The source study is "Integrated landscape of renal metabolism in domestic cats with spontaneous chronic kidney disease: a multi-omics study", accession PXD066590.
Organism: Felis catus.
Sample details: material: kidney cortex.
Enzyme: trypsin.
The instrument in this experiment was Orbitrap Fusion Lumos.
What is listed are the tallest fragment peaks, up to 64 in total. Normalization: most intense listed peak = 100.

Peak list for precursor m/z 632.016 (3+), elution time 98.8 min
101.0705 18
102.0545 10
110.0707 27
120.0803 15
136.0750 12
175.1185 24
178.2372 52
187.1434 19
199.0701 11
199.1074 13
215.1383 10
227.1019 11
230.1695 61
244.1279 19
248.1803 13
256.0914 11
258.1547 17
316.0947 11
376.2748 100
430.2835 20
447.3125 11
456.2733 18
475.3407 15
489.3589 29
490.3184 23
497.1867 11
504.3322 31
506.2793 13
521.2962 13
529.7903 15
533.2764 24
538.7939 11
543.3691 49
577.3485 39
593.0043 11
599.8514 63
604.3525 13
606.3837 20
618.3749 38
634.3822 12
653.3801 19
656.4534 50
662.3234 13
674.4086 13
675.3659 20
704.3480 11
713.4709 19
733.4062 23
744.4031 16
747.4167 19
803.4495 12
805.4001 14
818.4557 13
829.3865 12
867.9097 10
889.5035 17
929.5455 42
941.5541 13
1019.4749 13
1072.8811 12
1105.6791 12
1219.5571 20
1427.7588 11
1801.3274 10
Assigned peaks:
- y1, 376.2748
- y2, 504.3322
- y3, 618.3749
- y4, 747.4167
- y5, 818.4557
- b2, 430.2835
- b3, 543.3691
- b4, 656.4534
- b5, 713.4709
- b7, 929.5455
- Q immonium, 101.0705
- E immonium, 102.0545
- intact tag, 230.1695
Leading candidate: (tmt)-SLLLGTDM(ox)AENQK(tmt), 0.99
PTMs: a TMT 6/10/11-plex tag on the N-terminus, oxidation on M8 and a TMT 6/10/11-plex tag on K13 | Explained intensity: 35% | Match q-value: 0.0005 | Protein match: Pyridine nucleotide-disulfide oxidoreductase domain-containing protein 2 (PYROXD2, A0ABI7YAR8) | Location: 134-146 | Organism: Felis catus | Measured neutral mass: 1893.026 Da
Probably mixed in: (tmt)-ISPFEGDEDVSNK(tmt) (3+, m/z 632.33): y2 490.3184, y3 577.3485, b4 674.4086, b5 803.4495, b9 1219.5571